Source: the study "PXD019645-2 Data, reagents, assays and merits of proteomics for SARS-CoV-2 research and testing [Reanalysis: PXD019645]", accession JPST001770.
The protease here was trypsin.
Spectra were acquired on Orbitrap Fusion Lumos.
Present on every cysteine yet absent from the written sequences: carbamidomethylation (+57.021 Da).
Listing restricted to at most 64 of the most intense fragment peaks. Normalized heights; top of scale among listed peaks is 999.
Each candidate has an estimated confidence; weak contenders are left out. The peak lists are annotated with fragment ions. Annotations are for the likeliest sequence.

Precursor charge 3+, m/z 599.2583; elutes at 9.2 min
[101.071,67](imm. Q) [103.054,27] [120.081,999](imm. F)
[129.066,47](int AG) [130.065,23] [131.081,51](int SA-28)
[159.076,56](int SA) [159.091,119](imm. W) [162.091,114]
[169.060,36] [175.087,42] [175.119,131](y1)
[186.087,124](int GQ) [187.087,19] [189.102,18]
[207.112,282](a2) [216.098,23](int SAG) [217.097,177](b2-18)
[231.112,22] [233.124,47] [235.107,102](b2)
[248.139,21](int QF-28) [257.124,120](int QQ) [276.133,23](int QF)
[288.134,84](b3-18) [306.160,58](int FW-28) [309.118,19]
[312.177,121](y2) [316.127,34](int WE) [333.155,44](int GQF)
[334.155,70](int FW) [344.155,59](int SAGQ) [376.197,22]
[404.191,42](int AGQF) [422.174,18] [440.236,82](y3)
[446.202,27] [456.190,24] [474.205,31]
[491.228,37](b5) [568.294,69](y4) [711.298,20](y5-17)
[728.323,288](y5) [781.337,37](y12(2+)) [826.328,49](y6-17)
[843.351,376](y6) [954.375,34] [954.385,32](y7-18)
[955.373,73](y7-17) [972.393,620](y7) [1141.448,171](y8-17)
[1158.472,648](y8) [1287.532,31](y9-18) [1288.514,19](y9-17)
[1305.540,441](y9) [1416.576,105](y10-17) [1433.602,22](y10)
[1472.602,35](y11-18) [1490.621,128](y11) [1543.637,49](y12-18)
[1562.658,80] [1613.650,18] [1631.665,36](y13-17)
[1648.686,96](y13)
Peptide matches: {"FSAGQFWEDCQQHR": 0.99}
Mods: only the fixed ones
Chemical formula: C78H106N24O24S
Calculated mass: 1794.7533 Da
Share of listed intensity explained: 91%
Bond coverage: 13 of 13
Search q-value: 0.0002
Precursor neutral mass: 1794.753 Da
Stretches of unproven order: none